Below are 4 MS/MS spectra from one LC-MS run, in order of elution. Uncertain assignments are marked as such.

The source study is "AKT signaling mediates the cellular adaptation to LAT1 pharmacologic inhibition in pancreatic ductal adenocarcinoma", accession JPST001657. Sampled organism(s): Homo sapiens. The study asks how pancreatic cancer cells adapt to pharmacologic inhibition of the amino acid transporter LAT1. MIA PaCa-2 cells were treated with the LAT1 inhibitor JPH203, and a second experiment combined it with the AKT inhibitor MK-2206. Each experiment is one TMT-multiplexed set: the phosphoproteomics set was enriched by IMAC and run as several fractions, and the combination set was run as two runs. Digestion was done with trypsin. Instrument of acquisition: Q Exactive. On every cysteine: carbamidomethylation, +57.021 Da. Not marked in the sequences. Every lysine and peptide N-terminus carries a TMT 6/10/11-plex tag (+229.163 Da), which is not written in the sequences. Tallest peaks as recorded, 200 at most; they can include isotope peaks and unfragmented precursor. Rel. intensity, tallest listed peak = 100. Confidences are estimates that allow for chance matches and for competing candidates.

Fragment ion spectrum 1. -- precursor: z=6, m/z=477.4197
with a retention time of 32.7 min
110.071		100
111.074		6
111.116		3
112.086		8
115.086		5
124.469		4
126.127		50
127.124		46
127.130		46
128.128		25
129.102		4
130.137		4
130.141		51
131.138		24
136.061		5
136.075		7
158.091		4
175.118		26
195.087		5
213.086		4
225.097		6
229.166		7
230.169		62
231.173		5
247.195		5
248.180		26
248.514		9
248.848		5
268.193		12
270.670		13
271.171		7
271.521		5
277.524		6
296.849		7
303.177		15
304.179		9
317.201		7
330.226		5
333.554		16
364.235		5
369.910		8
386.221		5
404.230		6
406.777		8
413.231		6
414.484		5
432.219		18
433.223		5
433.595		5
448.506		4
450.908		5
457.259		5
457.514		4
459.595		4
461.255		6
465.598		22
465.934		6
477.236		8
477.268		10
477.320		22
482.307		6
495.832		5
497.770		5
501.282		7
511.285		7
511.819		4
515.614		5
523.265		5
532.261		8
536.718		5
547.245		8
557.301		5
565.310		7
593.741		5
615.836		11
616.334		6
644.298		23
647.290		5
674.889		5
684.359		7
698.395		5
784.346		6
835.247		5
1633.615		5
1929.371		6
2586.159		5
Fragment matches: 175.12 (y1), 303.18 (y2), 432.22 (y3), 547.25 (y4), 644.30 (y5), 501.28 (y6²⁺), 565.31 (y7²⁺), 615.84 (y8²⁺), 684.36 (y9²⁺), 158.09 (y1-NH3), 406.78 (b3-H3PO4²⁺), 110.07 (H immonium), 112.09 (R-NH3 immonium), 230.17 (cleaved tag), 126.13 (reporter), 127.12 (reporter), 127.13 (reporter), 128.13 (reporter), 130.14 (reporter), 130.14 (reporter), 131.14 (reporter), 111.07 (H immonium+i), 231.17 (cleaved tag+i), 433.22 (y3+i), 616.33 (y8²⁺+i)
Proposed sequence: KRS(+79.97)VSHGSNHTQKPDEQR with an M+1 precursor 0.45; else KRS(+79.97)VSHGSN(+0.98)HTQKPDEQR 0.40; else KRSVS(+79.97)HGSNHTQKPDEQR with an M+1 precursor 0.05; else KRSVSHGS(+79.97)NHTQKPDEQR with an M+1 precursor 0.05
Organism: Homo sapiens

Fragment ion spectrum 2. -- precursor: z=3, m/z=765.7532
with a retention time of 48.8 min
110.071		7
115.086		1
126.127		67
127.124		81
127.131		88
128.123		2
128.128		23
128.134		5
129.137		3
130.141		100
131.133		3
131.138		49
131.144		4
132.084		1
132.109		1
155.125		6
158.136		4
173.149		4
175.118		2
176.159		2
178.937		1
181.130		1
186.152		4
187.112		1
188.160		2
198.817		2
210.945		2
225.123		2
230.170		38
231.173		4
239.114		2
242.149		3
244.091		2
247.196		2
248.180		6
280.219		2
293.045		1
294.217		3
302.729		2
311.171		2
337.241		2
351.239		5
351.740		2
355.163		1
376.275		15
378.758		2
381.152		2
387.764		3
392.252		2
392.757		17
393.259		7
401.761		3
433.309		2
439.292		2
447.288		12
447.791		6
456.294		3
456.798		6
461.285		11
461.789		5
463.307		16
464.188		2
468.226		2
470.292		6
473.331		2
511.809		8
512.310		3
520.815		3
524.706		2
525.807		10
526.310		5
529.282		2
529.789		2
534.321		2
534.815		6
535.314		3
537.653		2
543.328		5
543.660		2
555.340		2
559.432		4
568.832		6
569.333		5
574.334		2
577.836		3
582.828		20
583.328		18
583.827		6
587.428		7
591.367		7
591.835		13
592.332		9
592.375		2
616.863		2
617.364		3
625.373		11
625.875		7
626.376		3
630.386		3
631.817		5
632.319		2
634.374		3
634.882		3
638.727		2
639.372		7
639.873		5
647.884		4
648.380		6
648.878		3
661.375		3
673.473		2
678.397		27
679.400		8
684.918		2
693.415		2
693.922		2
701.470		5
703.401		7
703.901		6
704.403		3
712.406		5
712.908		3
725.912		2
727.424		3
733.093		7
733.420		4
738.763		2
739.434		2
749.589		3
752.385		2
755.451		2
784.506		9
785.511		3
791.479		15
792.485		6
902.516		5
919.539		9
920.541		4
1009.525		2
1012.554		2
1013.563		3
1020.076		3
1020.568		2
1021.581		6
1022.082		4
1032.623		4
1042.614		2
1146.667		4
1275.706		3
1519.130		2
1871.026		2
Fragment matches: 376.28 (y1), 463.31 (y2), 591.37 (y3), 678.40 (y4), 791.48 (y5), 919.54 (y6), 1032.62 (y7), 1146.67 (y8), 1275.71 (y9), 587.43 (b1), 294.22 (b1²⁺), 701.47 (b2), 351.24 (b2²⁺), 631.82 (b6²⁺), 752.39 (b8²⁺), 574.33 (y3-NH3), 661.38 (y4-NH3), 902.52 (y6-NH3), 784.51 (b3-H3PO4), 392.76 (b3-H3PO4²⁺), 461.29 (b4-H3PO4²⁺), 525.81 (b5-H3PO4²⁺), 582.83 (b6-H3PO4²⁺), 639.37 (b7-H3PO4²⁺), 703.40 (b8-H3PO4²⁺), 559.43 (a1), 673.47 (a2), 242.15 (int IQ), 244.09 (int EN), 381.15 (int HEN), 110.07 (H immonium), 230.17 (cleaved tag), 126.13 (reporter), 127.12 (reporter), 127.13 (reporter), 128.12 (reporter), 128.13 (reporter), 128.13 (reporter), 129.14 (reporter), 130.14 (reporter), 131.13 (reporter), 131.14 (reporter), 131.14 (reporter), 231.17 (cleaved tag+i), 351.74 (b2²⁺+i), 393.26 (b3-H3PO4²⁺+i), 461.79 (b4-H3PO4²⁺+i), 526.31 (b5-H3PO4²⁺+i), 583.33 (b6-H3PO4²⁺+i), 583.83 (b6-H3PO4²⁺+2i), 592.38 (y3+i), 632.32 (b6²⁺+i), 639.87 (b7-H3PO4²⁺+i), 679.40 (y4+i), 703.90 (b8-H3PO4²⁺+i), 704.40 (b8-H3PO4²⁺+2i), 785.51 (b3-H3PO4+i), 792.49 (y5+i), 920.54 (y6+i)
Proposed sequence: KNT(+79.97)HENIQLSQSK with an M+1 precursor 0.99
Formula: C87[13C]12H168N24[15N]3O32P; Intensity explained: 72%; Bonds covered: 11 of 12; Organism: Homo sapiens; Order taken from the database: T3-H4

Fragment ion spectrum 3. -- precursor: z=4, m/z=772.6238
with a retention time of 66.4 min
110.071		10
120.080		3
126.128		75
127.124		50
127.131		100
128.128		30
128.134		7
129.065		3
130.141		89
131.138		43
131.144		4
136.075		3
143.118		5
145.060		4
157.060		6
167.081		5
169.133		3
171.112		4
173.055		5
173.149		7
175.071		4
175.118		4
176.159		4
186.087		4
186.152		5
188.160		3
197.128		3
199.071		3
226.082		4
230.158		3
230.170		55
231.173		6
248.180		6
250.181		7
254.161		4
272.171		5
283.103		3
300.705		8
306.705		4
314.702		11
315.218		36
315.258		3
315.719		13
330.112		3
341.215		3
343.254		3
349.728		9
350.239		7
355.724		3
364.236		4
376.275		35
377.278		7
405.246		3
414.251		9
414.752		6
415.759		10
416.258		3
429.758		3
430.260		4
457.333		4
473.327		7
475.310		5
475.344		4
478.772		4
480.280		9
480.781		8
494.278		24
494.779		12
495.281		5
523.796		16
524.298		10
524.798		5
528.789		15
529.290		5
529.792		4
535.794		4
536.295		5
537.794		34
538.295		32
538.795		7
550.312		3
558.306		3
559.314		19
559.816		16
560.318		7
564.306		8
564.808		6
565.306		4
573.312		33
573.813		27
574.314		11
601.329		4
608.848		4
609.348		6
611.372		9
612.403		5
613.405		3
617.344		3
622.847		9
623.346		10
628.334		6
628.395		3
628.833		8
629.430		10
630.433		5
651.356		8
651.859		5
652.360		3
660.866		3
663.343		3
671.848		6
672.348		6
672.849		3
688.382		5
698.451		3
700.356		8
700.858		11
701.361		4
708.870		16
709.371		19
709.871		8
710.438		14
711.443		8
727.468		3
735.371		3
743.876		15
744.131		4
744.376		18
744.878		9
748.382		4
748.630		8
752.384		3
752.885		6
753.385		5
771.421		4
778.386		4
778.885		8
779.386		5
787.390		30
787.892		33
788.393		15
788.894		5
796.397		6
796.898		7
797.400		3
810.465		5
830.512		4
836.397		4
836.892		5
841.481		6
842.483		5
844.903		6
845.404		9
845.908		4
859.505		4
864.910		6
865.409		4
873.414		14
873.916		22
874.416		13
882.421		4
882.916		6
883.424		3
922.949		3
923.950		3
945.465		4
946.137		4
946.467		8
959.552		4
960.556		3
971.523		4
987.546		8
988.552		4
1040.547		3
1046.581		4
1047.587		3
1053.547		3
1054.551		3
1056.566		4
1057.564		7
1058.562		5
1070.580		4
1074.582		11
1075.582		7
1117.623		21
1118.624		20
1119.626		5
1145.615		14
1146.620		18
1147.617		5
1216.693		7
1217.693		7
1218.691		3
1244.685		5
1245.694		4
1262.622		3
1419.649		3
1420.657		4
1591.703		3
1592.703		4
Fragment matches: 376.28 (y1), 629.43 (y3), 315.22 (y3²⁺), 343.25 (b1), 250.18 (b2²⁺), 628.40 (b3), 314.70 (b3²⁺), 727.47 (b4), 364.24 (b4²⁺), 429.76 (b5²⁺), 987.55 (b6), 494.28 (b6²⁺), 1074.58 (b7), 537.79 (b7²⁺), 1145.62 (b8), 573.31 (b8²⁺), 1244.69 (b9), 622.85 (b9²⁺), 651.36 (b10²⁺), 612.40 (y3-NH3), 306.71 (y3-NH3²⁺), 698.45 (y4-H3PO4), 349.73 (y4-H3PO4²⁺), 414.25 (y5-H3PO4²⁺), 478.77 (y6-H3PO4²⁺), 1070.58 (y7-H3PO4), 535.79 (y7-H3PO4²⁺), 628.33 (y9-H3PO4²⁺), 671.85 (y10-H3PO4²⁺), 700.36 (y11-H3PO4²⁺), 743.88 (y12-H3PO4²⁺), 787.39 (y13-H3PO4²⁺), 611.37 (b3-NH3), 710.44 (b4-NH3), 355.72 (b4-NH3²⁺), 841.48 (b5-NH3), 1056.57 (b7-H2O), 528.79 (b7-H2O²⁺), 564.31 (b8-H2O²⁺), 315.26 (a1), 959.55 (a6), 1046.58 (a7), 1117.62 (a8), 1216.69 (a9), 143.12 (int AV-CO), 145.06 (int SG), 157.06 (int SS-H2O), 171.11 (int AV), 175.07 (int SS), 186.09 (int GQ), 254.16 (int PR), 230.17 (cleaved tag), 126.13 (reporter), 127.12 (reporter), 127.13 (reporter), 128.13 (reporter), 128.13 (reporter), 130.14 (reporter), 131.14 (reporter), 131.14 (reporter), 231.17 (cleaved tag+i), 315.72 (y3²⁺+i), 377.28 (y1+i), 414.75 (y5-H3PO4²⁺+i), 430.26 (b5²⁺+i), 494.78 (b6²⁺+i), 495.28 (b6²⁺+2i), 529.29 (b7-H2O²⁺+i), 529.79 (b7-H2O²⁺+2i), 536.30 (y7-H3PO4²⁺+i), 538.30 (b7²⁺+i), 538.80 (b7²⁺+2i), 564.81 (b8-H2O²⁺+i), 565.31 (b8-H2O²⁺+2i), 573.81 (b8²⁺+i), 574.31 (b8²⁺+2i), 613.41 (y3-NH3+i), 623.35 (b9²⁺+i), 628.83 (y9-H3PO4²⁺+i), 630.43 (y3+i), 651.86 (b10²⁺+i), 652.36 (b10²⁺+2i), 672.35 (y10-H3PO4²⁺+i), 672.85 (y10-H3PO4²⁺+2i), 700.86 (y11-H3PO4²⁺+i), 701.36 (y11-H3PO4²⁺+2i), 711.44 (b4-NH3+i), 744.38 (y12-H3PO4²⁺+i), 744.88 (y12-H3PO4²⁺+2i), 787.89 (y13-H3PO4²⁺+i), 788.39 (y13-H3PO4²⁺+2i), 788.89 (y13-H3PO4²⁺+3i), 842.48 (b5-NH3+i), 960.56 (a6+i), 988.55 (b6+i), 1047.59 (a7+i), 1057.56 (b7-H2O+i), 1058.56 (b7-H2O+2i), 1075.58 (b7+i), 1118.62 (a8+i), 1119.63 (a8+2i), 1146.62 (b8+i), 1147.62 (b8+2i), 1217.69 (a9+i), 1218.69 (a9+2i), 1245.69 (b9+i)
Proposed sequence: LREVMESAVGNSSGSGQNEES(+79.97)PRK with an M+1 precursor 0.98
Formula: C117[13C]8H211N36[15N]2O48PS; Intensity explained: 71%; Bonds covered: 12 of 23; Organism: Homo sapiens; Order taken from the database: N11-S21, P22-R23

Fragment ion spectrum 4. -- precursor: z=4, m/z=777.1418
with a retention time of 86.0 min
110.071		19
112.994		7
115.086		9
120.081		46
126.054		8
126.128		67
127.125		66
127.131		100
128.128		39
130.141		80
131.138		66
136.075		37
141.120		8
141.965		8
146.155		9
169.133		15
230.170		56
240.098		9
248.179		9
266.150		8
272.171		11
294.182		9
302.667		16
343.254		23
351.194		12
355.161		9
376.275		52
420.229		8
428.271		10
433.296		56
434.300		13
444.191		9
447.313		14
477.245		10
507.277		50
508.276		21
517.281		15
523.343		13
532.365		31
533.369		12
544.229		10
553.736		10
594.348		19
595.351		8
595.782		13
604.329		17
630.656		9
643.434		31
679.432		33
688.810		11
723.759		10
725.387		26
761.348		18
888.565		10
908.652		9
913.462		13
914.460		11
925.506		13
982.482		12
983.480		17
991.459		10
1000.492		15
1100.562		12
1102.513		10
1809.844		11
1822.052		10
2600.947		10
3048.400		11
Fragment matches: 376.28 (y1), 433.30 (y2), 532.37 (y3), 679.43 (y4), 507.28 (b3), 604.33 (b4), 913.46 (b7), 1000.49 (b8), 982.48 (b8-H2O), 120.08 (F immonium), 136.08 (Y immonium), 230.17 (cleaved tag), 126.13 (reporter), 127.13 (reporter), 127.13 (reporter), 128.13 (reporter), 130.14 (reporter), 131.14 (reporter), 434.30 (y2+i), 508.28 (b3+i), 533.37 (y3+i), 914.46 (b7+i), 983.48 (b8-H2O+i)
Proposed sequence: YGGPPPDSVY(+79.97)SGQQPSVGTEIFVGK with an M+1 precursor 0.25; else YGGPPPDSVYSGQQPS(+79.97)VGTEIFVGK with an M+1 precursor 0.25; else YGGPPPDSVYS(+79.97)GQQPSVGTEIFVGK with an M+1 precursor 0.20; else YGGPPPDSVYSGQQPSVGT(+79.97)EIFVGK with an M+1 precursor 0.15; else none of these 0.15
Organism: Homo sapiens